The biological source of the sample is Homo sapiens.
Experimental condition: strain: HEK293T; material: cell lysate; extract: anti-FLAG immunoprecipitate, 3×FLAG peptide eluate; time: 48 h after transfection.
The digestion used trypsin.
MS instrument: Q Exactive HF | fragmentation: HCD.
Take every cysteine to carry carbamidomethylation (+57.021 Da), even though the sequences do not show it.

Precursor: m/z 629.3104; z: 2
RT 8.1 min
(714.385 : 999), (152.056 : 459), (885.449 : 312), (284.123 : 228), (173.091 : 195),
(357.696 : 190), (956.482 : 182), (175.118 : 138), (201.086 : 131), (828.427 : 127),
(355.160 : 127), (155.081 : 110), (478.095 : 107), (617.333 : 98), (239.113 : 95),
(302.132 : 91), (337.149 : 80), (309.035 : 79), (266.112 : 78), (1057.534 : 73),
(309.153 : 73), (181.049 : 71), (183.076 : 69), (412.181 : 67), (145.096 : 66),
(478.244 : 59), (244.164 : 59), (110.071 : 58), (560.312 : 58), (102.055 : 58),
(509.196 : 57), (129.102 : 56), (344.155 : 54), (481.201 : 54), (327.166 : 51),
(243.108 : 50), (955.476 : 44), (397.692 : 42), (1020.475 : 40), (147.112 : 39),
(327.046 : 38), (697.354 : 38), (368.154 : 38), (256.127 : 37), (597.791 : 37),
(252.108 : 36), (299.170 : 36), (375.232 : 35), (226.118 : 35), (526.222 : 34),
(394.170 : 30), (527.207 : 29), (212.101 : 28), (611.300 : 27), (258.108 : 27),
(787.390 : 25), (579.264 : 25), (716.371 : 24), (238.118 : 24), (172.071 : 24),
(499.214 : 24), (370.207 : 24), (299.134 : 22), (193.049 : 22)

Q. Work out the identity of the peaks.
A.
- 102.055: a1
- 155.081: internal-PG
- 172.071: internal-GN
- 173.091: a2
- 175.118: y1
- 183.076: b2-H2O
- 201.086: b2
- 212.101: internal-NP
- 243.108: internal-AGN
- 284.123: b3-H2O
- 302.132: b3
- 344.155: internal-TAGN
- 355.160: b4-H2O
- 357.696: y7++
- 375.232: y3
- 412.181: b5-H2O
- 526.222: b6-H2O
- 527.207: b6-NH3
- 560.312: y5
- 617.333: y6
- 697.354: y7-NH3
- 714.385: y7
- 828.427: y8
- 885.449: y9
- 956.482: y10
- 1057.534: y11

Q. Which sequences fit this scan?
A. EATAGNPGGQTVR
Estimated probability: 99%
Other possibilities: none found

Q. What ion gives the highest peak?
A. Assignment for m/z 714.385: y7, i.e. the last 7 residues (PGGQTVR), charge 1+.

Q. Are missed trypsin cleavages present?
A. None were missed.

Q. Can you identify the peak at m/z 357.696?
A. m/z 357.696 is assigned as y7++, that is, the last 7 residues (PGGQTVR), charge 2+.